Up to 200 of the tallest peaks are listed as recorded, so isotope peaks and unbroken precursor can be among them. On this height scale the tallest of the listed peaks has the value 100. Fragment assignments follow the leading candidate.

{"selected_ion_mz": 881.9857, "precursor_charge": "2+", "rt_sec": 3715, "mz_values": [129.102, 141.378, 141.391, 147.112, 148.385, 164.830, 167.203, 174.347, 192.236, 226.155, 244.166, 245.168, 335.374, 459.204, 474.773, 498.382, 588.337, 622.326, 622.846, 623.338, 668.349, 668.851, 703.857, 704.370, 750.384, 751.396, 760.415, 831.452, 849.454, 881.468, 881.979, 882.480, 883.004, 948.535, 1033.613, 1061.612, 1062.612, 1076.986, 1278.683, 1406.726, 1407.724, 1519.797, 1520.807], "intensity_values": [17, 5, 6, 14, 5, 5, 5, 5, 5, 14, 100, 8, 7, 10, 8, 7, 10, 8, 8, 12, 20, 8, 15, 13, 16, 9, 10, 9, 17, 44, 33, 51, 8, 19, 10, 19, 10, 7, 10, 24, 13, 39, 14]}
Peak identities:
m/z 147.112: y1
m/z 244.166: y2
m/z 1278.683: y11
m/z 622.326: b5
m/z 750.384: b6
m/z 849.454: b7
m/z 948.535: b8
m/z 474.773: b8 2+
m/z 1061.612: b9
m/z 588.337: b10 2+
m/z 668.349: b11 2+
m/z 1406.726: b12
m/z 703.857: b12 2+
m/z 1519.797: b13
m/z 760.415: b13 2+
m/z 129.102: y1-H2O
m/z 226.155: y2-H2O
m/z 831.452: b7-H2O
m/z 1033.613: a9
m/z 459.204: int INC(cam)A
m/z 245.168: y2 13C
m/z 668.851: b11 2+ 13C
m/z 1062.612: b9 13C
m/z 1407.724: b12 13C
m/z 1520.807: b13 13C
Candidate: KIQDHQVVINC(cam)AIPK
Estimated probability: 99%
PTMs: carbamidomethylation on C11; Molecular formula: C77H131N23O22S; Precursor mass error: +0.5 ppm; Backbone bonds with an ion: 11 of 14; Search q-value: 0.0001; Source protein: Protein enabled homolog (ENAH, Q8N8S7); Location: 52-66; Precursor neutral mass: 1761.957 Da

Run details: The analysed material came from Homo sapiens. The sample: strain: HEK293T; material: cells; genotype: 3x-FLAG-viperin overexpression; treatment: anti-FLAG pull-down; extract: anti-FLAG immunoprecipitation. The proteins underwent trypsin digestion. The peptide ions were fragmented by HCD; the mass spectrometer was Orbitrap Fusion.